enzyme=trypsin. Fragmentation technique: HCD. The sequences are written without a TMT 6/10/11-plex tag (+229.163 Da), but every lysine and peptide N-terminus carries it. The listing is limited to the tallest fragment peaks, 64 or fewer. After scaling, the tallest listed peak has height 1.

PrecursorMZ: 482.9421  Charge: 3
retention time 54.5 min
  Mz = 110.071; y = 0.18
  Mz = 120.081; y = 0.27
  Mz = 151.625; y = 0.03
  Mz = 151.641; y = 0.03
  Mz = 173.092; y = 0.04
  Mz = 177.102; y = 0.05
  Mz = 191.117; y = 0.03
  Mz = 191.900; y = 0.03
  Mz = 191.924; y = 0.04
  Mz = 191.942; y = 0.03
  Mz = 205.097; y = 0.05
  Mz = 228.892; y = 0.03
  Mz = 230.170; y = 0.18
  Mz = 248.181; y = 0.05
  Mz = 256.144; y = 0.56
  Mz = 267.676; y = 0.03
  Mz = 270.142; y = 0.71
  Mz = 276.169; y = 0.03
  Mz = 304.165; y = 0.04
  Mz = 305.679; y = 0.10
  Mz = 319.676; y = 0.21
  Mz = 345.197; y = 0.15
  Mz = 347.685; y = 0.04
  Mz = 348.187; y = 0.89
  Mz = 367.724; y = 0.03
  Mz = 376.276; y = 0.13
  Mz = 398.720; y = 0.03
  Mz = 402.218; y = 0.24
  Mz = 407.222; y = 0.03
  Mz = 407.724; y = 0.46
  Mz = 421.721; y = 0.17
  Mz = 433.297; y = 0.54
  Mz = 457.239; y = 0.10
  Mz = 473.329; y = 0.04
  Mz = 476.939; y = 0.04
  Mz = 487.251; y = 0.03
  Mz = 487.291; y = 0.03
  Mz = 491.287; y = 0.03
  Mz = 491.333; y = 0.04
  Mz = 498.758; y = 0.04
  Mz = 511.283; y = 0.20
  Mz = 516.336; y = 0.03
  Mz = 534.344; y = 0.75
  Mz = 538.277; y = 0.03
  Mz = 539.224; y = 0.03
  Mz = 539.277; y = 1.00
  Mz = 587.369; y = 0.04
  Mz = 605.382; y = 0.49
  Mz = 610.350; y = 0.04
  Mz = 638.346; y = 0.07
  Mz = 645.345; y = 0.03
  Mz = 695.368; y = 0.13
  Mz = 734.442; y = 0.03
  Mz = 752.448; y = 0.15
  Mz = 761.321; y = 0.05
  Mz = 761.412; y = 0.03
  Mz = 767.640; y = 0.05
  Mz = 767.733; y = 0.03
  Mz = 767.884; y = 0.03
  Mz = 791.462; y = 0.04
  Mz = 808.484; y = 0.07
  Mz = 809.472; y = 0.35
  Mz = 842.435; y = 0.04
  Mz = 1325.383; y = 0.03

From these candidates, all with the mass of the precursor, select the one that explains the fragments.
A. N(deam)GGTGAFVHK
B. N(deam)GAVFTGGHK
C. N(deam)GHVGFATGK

C = N(deam)GHVGFATGK.

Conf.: 99%
Explained peaks: imm. H at 110.071, imm. F at 120.081, int AT at 173.092, int GF-CO at 177.102, int GF at 205.097, cleaved tag at 230.170, y3^2+ at 267.676, b3^2+ at 270.142, int VGF at 304.165, b4^2+ at 319.676, b1 at 345.197, b5^2+ at 348.187, y5-H2O^2+ at 367.724, y1 at 376.276, b2 at 402.218, b6^2+ at 421.721, y2 at 433.297, b7^2+ at 457.239, prec-H2O^3+ at 476.939, b8-H2O^2+ at 498.758, a3 at 511.283, y3-H2O at 516.336, y3 at 534.344, b3 at 539.277, y4-H2O at 587.369, y4 at 605.382, a4 at 610.350, b4 at 638.346, b5 at 695.368, y5-H2O at 734.442, y5 at 752.448, y6-H2O at 791.462, y6 at 809.472, b6 at 842.435